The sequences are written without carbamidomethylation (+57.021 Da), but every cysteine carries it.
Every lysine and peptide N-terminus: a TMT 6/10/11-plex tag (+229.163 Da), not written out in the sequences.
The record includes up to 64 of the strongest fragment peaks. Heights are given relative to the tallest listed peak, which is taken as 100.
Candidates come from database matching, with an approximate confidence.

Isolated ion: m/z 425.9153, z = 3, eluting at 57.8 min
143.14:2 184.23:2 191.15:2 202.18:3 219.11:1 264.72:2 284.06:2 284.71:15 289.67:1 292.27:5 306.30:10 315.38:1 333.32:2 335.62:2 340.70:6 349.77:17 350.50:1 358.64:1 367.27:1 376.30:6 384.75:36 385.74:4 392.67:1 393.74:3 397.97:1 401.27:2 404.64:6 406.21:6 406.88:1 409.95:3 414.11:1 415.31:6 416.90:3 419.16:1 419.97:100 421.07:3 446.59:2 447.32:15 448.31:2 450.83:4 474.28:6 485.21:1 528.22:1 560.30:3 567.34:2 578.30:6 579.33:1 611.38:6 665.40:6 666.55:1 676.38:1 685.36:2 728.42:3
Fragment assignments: 376.30 -> y1, 447.32 -> y2, 578.30 -> y3, 665.40 -> y4, 474.28 -> b2, 611.38 -> b3, 306.30 -> b3^2+, 349.77 -> b4^2+, 415.31 -> b5^2+, 450.83 -> b6^2+, 560.30 -> y3-H2O, 340.70 -> b4-H2O^2+, 419.97 -> parent-H2O^3+, 448.31 -> y2 isotope, 579.33 -> y3 isotope, 666.55 -> y4 isotope
Match: MLHSMAK
Probability correct: 0.95
Elemental formula: C50[13C]8H100N12[15N]2O13S2
Calculated mass: 1274.7245 Da
Precursor mass error: -0.3 ppm
Share of listed intensity explained: 61%
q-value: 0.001
Protein: Twinfilin (PAPYR_4858, A0ABQ8UPP7)
Taxon: Paratrimastix pyriformis
Neutral mass: 1274.724 Da
Residues whose order the peaks leave open: M1-L2

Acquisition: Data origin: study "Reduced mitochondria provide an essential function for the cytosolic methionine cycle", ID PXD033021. Species: Paratrimastix pyriformis. Digest: trypsin. Instrument: Orbitrap Fusion (fragmentation by CID). Fragment masses are of low resolution, good to about 0.5 m/z.